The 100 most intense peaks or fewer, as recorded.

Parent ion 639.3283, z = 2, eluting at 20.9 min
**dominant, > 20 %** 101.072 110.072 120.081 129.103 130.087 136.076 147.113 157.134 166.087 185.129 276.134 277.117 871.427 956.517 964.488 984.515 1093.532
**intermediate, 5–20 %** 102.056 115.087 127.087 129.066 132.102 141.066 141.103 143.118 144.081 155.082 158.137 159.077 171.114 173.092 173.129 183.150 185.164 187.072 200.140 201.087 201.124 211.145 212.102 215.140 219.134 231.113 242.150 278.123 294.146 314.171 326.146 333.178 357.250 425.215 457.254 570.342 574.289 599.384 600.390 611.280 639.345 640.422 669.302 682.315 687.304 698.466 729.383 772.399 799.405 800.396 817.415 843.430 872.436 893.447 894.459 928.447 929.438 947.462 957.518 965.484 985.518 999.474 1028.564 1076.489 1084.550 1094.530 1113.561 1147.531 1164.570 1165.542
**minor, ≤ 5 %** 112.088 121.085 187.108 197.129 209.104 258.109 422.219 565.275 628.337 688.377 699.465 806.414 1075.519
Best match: LAEASREGGLQF, 0.99
Theoretical neutral mass: 1276.6412 Da
Error: +0.7 ppm
Cleavages seen: 9 of 11
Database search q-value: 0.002
From protein: Large ribosomal subunit protein uL18 (rplR, A0A0K2G9N2)
Peptide ends: one end was not made by the enzyme
Order not shown by the fragments: E7-G9
Assignments: 101.072 [Imm-Q]; 102.056 [Imm-E]; 112.088 [Imm-R-NH3]; 120.081 [Imm-F]; 121.085 [Imm-F M+1]; 157.134 [a(2)]; 158.137 [a(2) M+1]; 166.087 [y(1)]; 185.129 [b(2)]; 276.134 [y(2)-H2O]; 277.117 [y(2)-NH3]; 278.123 [y(2)-NH3 M+1]; 294.146 [y(2)]; 314.171 [b(3)]; 628.337 [b(6)]; 806.414 [y(7)]; 843.430 [a(9)]; 871.427 [b(9)]; 872.436 [b(9) M+1]; 893.447 [y(8)]; 947.462 [y(9)-NH3]; 956.517 [a(10)]; 957.518 [a(10) M+1]; 964.488 [y(9)]; 965.484 [y(9) M+1]; 984.515 [b(10)]; 985.518 [b(10) M+1]; 1075.519 [y(10)-H2O]; 1076.489 [y(10)-NH3]; 1093.532 [y(10)]; 1094.530 [y(10) M+1]; 1147.531 [y(11)-NH3]; 1164.570 [y(11)]

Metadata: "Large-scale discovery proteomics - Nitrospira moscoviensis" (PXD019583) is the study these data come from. The sample was prepared from Nitrospira moscoviensis. The sample: strain: M-1; genome: NZ_CP011801.1; material: cells; medium: NOB mineral salts medium with nitrite; setting: membrane bioreactor, steady state; extract: membrane protein fraction (DDM solubilised). Digestion: trypsin. Mass spectrometer used: Q Exactive.